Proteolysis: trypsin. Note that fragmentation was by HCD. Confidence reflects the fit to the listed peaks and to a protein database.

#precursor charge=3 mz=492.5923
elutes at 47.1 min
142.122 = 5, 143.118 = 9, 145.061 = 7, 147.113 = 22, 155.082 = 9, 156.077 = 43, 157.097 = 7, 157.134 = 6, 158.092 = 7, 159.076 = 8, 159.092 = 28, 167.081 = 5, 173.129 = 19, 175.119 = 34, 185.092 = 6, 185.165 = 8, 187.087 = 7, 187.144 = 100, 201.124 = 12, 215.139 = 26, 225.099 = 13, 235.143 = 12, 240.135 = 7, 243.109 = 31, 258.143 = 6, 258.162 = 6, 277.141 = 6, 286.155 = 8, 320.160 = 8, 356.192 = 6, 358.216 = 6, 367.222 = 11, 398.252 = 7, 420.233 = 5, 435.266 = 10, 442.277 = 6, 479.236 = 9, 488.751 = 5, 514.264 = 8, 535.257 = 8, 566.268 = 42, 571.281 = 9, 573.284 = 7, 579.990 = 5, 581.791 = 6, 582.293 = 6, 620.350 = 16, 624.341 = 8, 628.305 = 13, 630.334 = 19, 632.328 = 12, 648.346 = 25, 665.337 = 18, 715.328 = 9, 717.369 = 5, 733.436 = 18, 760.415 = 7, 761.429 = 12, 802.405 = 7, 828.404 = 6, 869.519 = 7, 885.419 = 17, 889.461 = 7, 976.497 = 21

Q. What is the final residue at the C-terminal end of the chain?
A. H = histidine.

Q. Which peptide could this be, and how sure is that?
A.
- LQRYSLSGGGTLSH: confident

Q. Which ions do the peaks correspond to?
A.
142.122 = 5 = ?, 143.118 = 9 = ?, 145.061 = 7 = ?, 147.113 = 22 = ?, 155.082 = 9 = ?, 156.077 = 43 = y1, 157.097 = 7 = ?, 157.134 = 6 = ?, 158.092 = 7 = ?, 159.076 = 8 = ?, 159.092 = 28 = ?, 167.081 = 5 = ?, 173.129 = 19 = ?, 175.119 = 34 = ?, 185.092 = 6 = ?, 185.165 = 8 = ?, 187.087 = 7 = ?, 187.144 = 100 = ?, 201.124 = 12 = ?, 215.139 = 26 = ?, 225.099 = 13 = y2-H2O, 235.143 = 12 = ?, 240.135 = 7 = int. LSG-H2O, 243.109 = 31 = y2, 258.143 = 6 = int. LSG, 258.162 = 6 = ?, 277.141 = 6 = y6-H2O++, 286.155 = 8 = ?, 320.160 = 8 = ?, 356.192 = 6 = y3, 358.216 = 6 = ?, 367.222 = 11 = ?, 398.252 = 7 = b3, 420.233 = 5 = ?, 435.266 = 10 = ?, 442.277 = 6 = ?, 479.236 = 9 = ?, 488.751 = 5 = ?, 514.264 = 8 = y5, 535.257 = 8 = ?, 566.268 = 42 = ?, 571.281 = 9 = y6, 573.284 = 7 = ?, 579.990 = 5 = ?, 581.791 = 6 = ?, 582.293 = 6 = ?, 620.350 = 16 = a5, 624.341 = 8 = ?, 628.305 = 13 = y7, 630.334 = 19 = b5-H2O, 632.328 = 12 = ?, 648.346 = 25 = b5, 665.337 = 18 = ?, 715.328 = 9 = ?, 717.369 = 5 = ?, 733.436 = 18 = a6, 760.415 = 7 = ?, 761.429 = 12 = b6, 802.405 = 7 = ?, 828.404 = 6 = ?, 869.519 = 7 = ?, 885.419 = 17 = ?, 889.461 = 7 = ?, 976.497 = 21 = ?
Probable second peptide in the scan: TLVWSEKEQVEK, charge 3, m/z 492.60; its peaks: y1 (147.11), b2 (215.14), y5 (632.33), y6 (760.42), y7 (889.46), y8 (976.50)